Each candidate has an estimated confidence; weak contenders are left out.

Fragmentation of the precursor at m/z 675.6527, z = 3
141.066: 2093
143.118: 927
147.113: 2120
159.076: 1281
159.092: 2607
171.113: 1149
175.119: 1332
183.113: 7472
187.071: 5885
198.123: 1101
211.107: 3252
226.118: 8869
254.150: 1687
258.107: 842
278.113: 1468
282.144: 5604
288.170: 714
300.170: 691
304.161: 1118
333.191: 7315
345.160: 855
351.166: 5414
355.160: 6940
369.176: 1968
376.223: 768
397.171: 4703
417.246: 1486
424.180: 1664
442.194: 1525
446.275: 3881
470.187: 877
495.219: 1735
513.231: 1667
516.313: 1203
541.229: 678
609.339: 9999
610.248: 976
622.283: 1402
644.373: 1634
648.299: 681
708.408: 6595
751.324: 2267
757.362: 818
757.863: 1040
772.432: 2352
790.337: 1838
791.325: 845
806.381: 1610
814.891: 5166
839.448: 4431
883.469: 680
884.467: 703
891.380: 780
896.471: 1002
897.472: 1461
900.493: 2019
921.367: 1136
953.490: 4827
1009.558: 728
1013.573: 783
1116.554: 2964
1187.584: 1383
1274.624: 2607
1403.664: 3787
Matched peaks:
* 141.066 = internal-SA-H2O
* 143.118 = internal-VA-CO
* 147.113 = y1
* 159.076 = internal-SA
* 159.092 = immonium W
* 171.113 = internal-VA
* 183.113 = a2
* 187.071 = internal-AD
* 198.123 = internal-PQ-CO
* 211.107 = b2
* 226.118 = internal-PQ
* 254.150 = a3
* 258.107 = internal-QE
* 278.113 = internal-YN
* 282.144 = b3
* 300.170 = internal-LW
* 333.191 = y2
* 345.160 = internal-NMV
* 355.160 = internal-PQE
* 369.176 = a4
* 376.223 = internal-VYL
* 397.171 = b4
* 442.194 = internal-PQES
* 446.275 = y3
* 470.187 = internal-DPQE
* 513.231 = internal-PQESA
* 609.339 = y4
* 622.283 = b6
* 708.408 = y5
* 751.324 = b7
* 757.362 = y12-H2O(2+)
* 757.863 = y12-H2O(2+)+i
* 806.381 = y13-NH3(2+)
* 814.891 = y13(2+)
* 839.448 = y6
* 891.380 = b9-H2O
* 953.490 = y7
* 1116.554 = y8
* 1187.584 = y9
* 1274.624 = y10
* 1403.664 = y11
Possible sequences:
1. (pyro)-QVADPQESAYNMVYLWK, probability 99%
Modified residues: cyclisation to pyroglutamate on the N-terminus
Monoisotopic mass: 2023.9350 Da
Precursor mass error: +0.6 ppm
Intensity explained: 80%
Backbone bonds with an ion: 14 of 16
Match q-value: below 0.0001
Residues whose order the peaks leave open: Q1-V2, P5-Q6

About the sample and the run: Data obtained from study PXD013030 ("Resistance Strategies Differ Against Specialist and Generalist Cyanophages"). Sample conditions: organism: Synechococcus; treatment: cyanophage infection. Cleaved with trypsin. Peptides were fragmented with HCD and the spectra were recorded on Q Exactive.